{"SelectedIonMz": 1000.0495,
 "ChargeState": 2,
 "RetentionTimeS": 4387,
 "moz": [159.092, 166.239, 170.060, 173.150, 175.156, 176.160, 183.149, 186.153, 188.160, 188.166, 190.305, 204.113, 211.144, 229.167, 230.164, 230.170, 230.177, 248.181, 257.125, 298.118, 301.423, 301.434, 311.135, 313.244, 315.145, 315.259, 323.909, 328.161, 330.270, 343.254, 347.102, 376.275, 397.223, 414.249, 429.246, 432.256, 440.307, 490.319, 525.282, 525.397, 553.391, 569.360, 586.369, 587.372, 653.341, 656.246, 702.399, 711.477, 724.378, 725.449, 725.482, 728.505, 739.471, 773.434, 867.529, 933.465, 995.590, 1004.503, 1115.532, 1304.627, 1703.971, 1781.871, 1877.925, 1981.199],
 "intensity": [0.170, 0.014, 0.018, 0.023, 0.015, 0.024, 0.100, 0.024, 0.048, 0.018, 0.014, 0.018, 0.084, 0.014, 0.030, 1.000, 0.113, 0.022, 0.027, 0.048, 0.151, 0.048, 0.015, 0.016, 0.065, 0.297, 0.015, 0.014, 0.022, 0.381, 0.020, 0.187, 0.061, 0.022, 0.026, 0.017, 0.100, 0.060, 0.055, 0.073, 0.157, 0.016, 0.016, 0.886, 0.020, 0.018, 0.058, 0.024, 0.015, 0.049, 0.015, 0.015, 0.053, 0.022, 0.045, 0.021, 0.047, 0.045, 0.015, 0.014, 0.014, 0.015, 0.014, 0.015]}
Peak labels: 376.275 (y1 +K[TMT6plex]); 490.319 (y2 +N); 587.372 (y3 +P); 702.399 (y4 +D); 773.434 (y5 +A); 933.465 (y6 +C[Carbamidomethyl]); 1004.503 (y7 +A); 343.254 (b1 +[TMT6plex]-L); 440.307 (b2 +P); 553.391 (b3 +L); 739.471 (b4 +W); 867.529 (b5 +Q); 995.590 (b6 +Q); 569.360 (y3-H2O); 1115.532 (y8-NH3); 315.259 (a1); 525.397 (a3); 711.477 (a4); 183.149 (int PL-CO); 211.144 (int PL); 257.125 (int QQ); 315.145 (int WQ); 328.161 (int QQA); 347.102 (int C[Carbamidomethyl]AD); 397.223 (int PLW); 525.282 (int PLWQ); 653.341 (int PLWQQ); 724.378 (int PLWQQA); 159.092 (immonium W); 230.170 (intact tag)
Rank 1: [TMT6plex]-LPLWQQAC[Carbamidomethyl]ADPNK[TMT6plex] [0.99]
Mods: a TMT 6/10/11-plex tag on the N-terminus, carbamidomethylation on C8 and a TMT 6/10/11-plex tag on K13
Elemental formula: C84[13C]8H145N21[15N]2O24S
Monoisotopic mass: 1998.0763 Da
Share of listed intensity explained: 81%
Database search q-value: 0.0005
Measured neutral mass: 1998.084 Da

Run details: The sample under study is from Mus musculus. Sample details: run type: fraction series; material: hippocampus; time: 12 months of age; extract: RIPA-insoluble fraction (8 M urea, 2% SDS); tmt mix: wild type and N40K transgenic; fraction: 32. Proteins were subjected to digestion with trypsin. The spectra come from Q Exactive HF, and fragmentation was by HCD.